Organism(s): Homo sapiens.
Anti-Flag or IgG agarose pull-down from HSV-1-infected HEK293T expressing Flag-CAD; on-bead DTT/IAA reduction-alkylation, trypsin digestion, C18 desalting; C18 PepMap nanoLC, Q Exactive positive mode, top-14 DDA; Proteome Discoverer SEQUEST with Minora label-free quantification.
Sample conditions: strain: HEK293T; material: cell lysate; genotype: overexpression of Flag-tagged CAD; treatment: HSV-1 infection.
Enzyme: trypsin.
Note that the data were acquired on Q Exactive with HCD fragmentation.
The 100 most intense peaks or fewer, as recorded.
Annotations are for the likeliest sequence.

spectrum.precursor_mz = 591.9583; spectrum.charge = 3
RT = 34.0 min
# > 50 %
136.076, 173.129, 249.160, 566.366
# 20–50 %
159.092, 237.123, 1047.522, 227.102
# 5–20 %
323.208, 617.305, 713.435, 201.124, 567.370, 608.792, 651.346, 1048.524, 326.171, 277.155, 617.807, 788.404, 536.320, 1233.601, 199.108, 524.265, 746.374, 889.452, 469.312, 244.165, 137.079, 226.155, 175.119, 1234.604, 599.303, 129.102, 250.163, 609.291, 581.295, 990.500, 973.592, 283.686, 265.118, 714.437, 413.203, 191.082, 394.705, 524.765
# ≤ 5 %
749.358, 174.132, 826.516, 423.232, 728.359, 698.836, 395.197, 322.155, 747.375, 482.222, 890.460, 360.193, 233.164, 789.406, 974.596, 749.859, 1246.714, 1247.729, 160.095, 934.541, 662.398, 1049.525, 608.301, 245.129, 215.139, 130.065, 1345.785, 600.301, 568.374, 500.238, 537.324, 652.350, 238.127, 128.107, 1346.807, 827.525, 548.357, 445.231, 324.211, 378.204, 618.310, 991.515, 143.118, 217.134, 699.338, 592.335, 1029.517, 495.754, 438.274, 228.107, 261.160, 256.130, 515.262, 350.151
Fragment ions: 175.119 = y1+ +R | 423.232 = y3+ +TF | 536.320 = y4+ +L | 651.346 = y5+ +D | 788.404 = y6+ +H | 394.705 = y6++ | 889.452 = y7+ +T | 445.231 = y7++ | 990.500 = y8+ +T | 495.754 = y8++ | 1047.522 = y9+ +G | 524.265 = y9++ | 1233.601 = y10+ +W | 617.305 = y10++ | 698.836 = y11++ +Y | 749.358 = y12++ +T | 277.155 = b2+ +YL | 378.204 = b3+ +T | 1029.517 = y9-H2O+ | 515.262 = y9-H2O++ | 608.301 = y10-H2O++ | 608.792 = y10-NH3++ | 360.193 = b3-H2O+ | 249.160 = a2+ | 215.139 = LT internal | 237.123 = TY-CO internal | 265.118 = TY internal | 322.155 = YW-CO internal | 350.151 = YW internal | 136.076 = immonium Y | 159.092 = immonium W | 137.079 = immonium Y isotope | 160.095 = immonium W isotope | 238.127 = TY-CO internal isotope | 250.163 = a2+ isotope | 524.765 = y9++ isotope | 537.324 = y4+ isotope | 609.291 = y10-NH3++ isotope | 617.807 = y10++ isotope | 618.310 = y10++ 2nd isotope | 652.350 = y5+ isotope | 699.338 = y11++ isotope | 749.859 = y12++ isotope | 789.406 = y6+ isotope | 890.460 = y7+ isotope | 1048.524 = y9+ isotope | 1049.525 = y9+ 2nd isotope | 1234.604 = y10+ isotope
ID: YLTYWGTTHDLTFR (near certain)
Monoisotopic mass: 1772.8522 Da
Mass error: +0.5 ppm
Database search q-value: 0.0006
Species: Homo sapiens
Precursor neutral mass: 1772.853 Da